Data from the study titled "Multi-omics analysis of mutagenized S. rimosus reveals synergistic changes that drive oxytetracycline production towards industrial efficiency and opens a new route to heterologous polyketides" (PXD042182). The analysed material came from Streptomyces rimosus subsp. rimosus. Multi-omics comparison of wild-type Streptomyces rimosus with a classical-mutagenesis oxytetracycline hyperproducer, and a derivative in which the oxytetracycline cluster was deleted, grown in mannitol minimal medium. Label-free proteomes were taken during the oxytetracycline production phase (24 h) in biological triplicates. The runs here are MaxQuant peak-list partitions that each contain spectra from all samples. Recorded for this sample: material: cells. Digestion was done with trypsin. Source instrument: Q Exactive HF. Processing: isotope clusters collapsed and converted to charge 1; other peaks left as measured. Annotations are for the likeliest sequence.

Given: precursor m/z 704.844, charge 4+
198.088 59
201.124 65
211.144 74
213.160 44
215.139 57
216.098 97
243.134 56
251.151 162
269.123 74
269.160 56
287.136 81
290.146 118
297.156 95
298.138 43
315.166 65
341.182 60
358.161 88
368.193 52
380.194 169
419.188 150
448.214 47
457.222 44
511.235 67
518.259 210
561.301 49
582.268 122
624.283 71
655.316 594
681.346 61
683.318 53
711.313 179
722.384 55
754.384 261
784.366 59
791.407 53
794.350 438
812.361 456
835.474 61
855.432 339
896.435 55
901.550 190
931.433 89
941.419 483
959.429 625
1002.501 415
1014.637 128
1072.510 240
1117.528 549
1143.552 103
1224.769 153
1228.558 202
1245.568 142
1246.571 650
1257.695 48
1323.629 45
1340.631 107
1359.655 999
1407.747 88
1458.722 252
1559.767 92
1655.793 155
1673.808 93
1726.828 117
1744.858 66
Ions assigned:
- 198.088: int(NT-H2O)
- 201.124: int(TV)
- 213.160: int(VI)
- 215.139: int(IE-CO)
- 216.098: int(NT)
- 243.134: int(IE)
- 251.151: b(2)
- 269.123: int(ANT-H2O)
- 287.136: int(ANT)
- 290.146: y(2)
- 297.156: int(NTV-H2O)
- 315.166: int(NTV)
- 358.161: int(IED)
- 380.194: b(3)
- 419.188: y(3)
- 511.235: b(4)
- 518.259: y(4)
- 582.268: b(5)
- 655.316: y(5)
- 683.318: a(6)
- 711.313: b(6)
- 754.384: y(6)
- 784.366: a(7)
- 794.350: b(7)-H2O
- 812.361: b(7)
- 855.432: y(7)
- 931.433: a(8)
- 941.419: b(8)-H2O
- 959.429: b(8)
- 1002.501: y(8)
- 1072.510: b(9)
- 1117.528: y(9)
- 1143.552: b(10)
- 1228.558: y(10)-H2O
- 1246.571: y(10)
- 1340.631: b(12)-H2O
- 1359.655: y(11)
- 1458.722: y(12)
- 1559.767: y(13)
- 1655.793: y(14)-H2O
- 1673.808: y(14)
- 1726.828: y(15)-H2O
- 1744.858: y(15)
Plausible peptides:
  IHEMAETFLANTVIEDFTVHVEDR [very high]
PTMs: none | Theoretical neutral mass: 2815.3487 Da | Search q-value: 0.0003 | Source protein: Phosphoribosylformylglycinamidine synthase subunit PurS (purS, A0ABY3Z3E5) | Protein's organism: Streptomyces rimosus | Stretches of unproven order: I1-H2, D23-R24